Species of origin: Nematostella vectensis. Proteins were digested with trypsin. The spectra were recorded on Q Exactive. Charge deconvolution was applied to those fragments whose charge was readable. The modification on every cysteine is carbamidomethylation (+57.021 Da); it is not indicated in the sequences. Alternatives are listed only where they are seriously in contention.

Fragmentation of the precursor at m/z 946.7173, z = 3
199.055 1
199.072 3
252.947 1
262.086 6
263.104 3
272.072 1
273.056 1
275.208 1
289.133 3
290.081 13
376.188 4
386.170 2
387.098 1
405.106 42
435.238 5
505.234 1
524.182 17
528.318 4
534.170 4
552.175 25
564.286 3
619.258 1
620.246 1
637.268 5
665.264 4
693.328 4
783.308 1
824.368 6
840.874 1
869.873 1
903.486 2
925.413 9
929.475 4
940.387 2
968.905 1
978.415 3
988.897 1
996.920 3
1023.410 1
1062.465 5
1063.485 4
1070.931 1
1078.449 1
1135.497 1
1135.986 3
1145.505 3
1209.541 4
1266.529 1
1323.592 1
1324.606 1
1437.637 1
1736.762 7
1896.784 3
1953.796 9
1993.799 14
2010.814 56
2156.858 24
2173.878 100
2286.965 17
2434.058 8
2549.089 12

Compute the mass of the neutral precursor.
2837.130 Da, found by subtracting 1.00728 from the m/z and multiplying the difference by 3.

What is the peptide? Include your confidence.
CEDFIYGGCGGNANNFHTMEECKK (confidence 0.99)

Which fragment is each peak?
2173.878,y19
2010.814,y18
405.106,b3
552.175,b4
2156.858,y19-17
2286.965,y20
524.182,a4
1993.799,y18-17
290.081,b2
2549.089,y22
1953.796,y17
925.413,y7
2434.058,y21
1736.762,y15
262.086,a2
824.368,y6
435.238,y3
1062.465,y8
637.268,a5
693.328,y5
1209.541,y9
376.188,internal DFI
534.170,b4-18
665.264,b5
564.286,y4
289.133,internal CK
1896.784,y16
263.104,internal DF
996.920,y18-18(2+)
940.387,y16-17(2+)
1078.449,y19-18(2+)
1437.637,y11
1266.529,y22-17(2+)
275.208,y2
505.234,internal EDFI
387.098,b3-18
968.905,y17-17(2+)
1324.606,y10 M+1
1135.497,y20-17(2+)
272.072,b2-18
1323.592,y10

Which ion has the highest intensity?
m/z 2173.878 is identified as y19, representing the last 19 residues (YGGCGGNANNFHTMEECKK), charge 1+.

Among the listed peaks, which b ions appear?
b2, b3, b4 and b5.